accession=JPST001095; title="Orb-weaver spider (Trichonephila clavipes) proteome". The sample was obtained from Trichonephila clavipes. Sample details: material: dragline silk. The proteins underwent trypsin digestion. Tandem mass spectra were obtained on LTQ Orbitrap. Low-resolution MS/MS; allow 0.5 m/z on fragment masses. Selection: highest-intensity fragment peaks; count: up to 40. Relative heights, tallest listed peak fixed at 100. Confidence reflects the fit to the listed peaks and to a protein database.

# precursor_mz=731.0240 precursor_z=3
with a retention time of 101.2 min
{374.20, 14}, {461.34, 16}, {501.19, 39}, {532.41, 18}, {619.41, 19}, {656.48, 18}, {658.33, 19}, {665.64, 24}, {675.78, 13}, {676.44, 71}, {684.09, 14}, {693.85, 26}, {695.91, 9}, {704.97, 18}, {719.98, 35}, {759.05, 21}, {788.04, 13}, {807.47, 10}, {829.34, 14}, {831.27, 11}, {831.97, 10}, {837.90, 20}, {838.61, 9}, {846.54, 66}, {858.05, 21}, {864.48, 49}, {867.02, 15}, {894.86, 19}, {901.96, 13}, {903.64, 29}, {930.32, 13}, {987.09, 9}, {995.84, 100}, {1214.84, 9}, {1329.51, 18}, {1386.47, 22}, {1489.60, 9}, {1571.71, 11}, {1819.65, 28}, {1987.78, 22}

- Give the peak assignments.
  * 374.20 = y4
* 461.34 = y5
* 532.41 = y6
* 619.41 = y7
* 676.44 = y8
* 807.47 = y9
* 864.48 = y10
* 675.78 = y16++
* 995.84 = y22++
* 501.19 = b5
* 658.33 = y8-H2O
* 684.09 = b16-H2O++

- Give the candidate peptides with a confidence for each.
  GSGWLNGLGGSGNGLGMGSASGLGK
Match confidence: near certain, 99%

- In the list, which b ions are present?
  b5.

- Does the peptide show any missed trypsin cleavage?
  Zero missed sites.